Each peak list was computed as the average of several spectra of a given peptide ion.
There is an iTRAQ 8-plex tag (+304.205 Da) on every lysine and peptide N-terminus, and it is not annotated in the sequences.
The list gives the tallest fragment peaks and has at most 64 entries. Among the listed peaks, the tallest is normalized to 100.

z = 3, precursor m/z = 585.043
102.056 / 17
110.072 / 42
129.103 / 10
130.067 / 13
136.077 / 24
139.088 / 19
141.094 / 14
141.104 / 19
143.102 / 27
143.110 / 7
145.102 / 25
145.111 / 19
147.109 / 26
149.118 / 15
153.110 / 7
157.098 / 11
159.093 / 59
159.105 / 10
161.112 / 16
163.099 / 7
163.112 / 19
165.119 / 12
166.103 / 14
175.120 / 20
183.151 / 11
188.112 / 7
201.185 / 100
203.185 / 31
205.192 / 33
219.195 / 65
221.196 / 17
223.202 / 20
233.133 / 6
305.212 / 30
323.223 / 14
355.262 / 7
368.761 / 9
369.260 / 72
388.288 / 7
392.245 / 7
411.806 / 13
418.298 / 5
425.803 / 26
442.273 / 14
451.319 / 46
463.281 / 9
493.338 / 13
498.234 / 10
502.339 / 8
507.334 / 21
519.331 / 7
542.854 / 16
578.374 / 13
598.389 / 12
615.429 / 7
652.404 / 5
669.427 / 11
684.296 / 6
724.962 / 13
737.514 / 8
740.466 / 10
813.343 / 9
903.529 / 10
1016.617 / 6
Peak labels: imm. Y at 136.077 | intact tag at 305.212 | b1^2+ at 369.260 | b2^2+ at 425.803 | y1 at 451.319 | b3^2+ at 507.334 | b4^2+ at 542.854 | b5^2+ at 578.374 | y2 at 598.389 | y3-NH3 at 652.404 | y3 at 669.427 | b1 at 737.514 | y4 at 740.466 | y5 at 903.529 | y6 at 1016.617
Call: KIYAAFK
ID confidence: high
Intensity explained: 26%
Protein match: Pyruvate dehydrogenase E1 component (aceE, P0AFG8)
Protein positions: 369-375
Residues the ladder does not order: none

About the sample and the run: Sampled organism(s): Escherichia coli. Fragmentation = HCD.